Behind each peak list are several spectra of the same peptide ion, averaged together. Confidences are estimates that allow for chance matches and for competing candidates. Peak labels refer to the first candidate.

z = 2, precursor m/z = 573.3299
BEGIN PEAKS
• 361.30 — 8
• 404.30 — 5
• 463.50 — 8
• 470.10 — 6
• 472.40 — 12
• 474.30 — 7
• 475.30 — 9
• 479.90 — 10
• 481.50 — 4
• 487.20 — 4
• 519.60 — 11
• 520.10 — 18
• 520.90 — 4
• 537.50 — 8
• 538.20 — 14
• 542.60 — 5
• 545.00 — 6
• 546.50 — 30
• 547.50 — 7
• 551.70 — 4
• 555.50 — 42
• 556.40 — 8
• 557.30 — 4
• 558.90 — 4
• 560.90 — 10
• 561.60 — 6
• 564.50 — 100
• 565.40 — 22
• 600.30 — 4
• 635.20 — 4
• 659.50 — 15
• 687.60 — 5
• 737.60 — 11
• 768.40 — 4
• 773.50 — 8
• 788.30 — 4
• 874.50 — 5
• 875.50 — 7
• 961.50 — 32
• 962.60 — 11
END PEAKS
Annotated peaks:
- y4, 404.30
- y5 +A, 475.30
- y6 +A, 546.50
- y7 +I, 659.50
- y8 +N, 773.50
- y9 +T, 874.50
- y10 +S, 961.50
- y10(2+), 481.50
- b5, 487.20
- b6 +I, 600.30
- y10-H2O(2+), 472.40
- precursor-H2O(2+), 564.50
- y6 iso1, 547.50
- y10 iso1, 962.60
Suggested sequence: IASTNIAAGSLK (prob. 99%)
Mods: none
Explained intensity: 51%
Protein's organism: Schizosaccharomyces pombe

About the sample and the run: Derived from Schizosaccharomyces pombe. Ion dissociation was performed by CID. The fragment scans are low resolution (about ±0.5 m/z).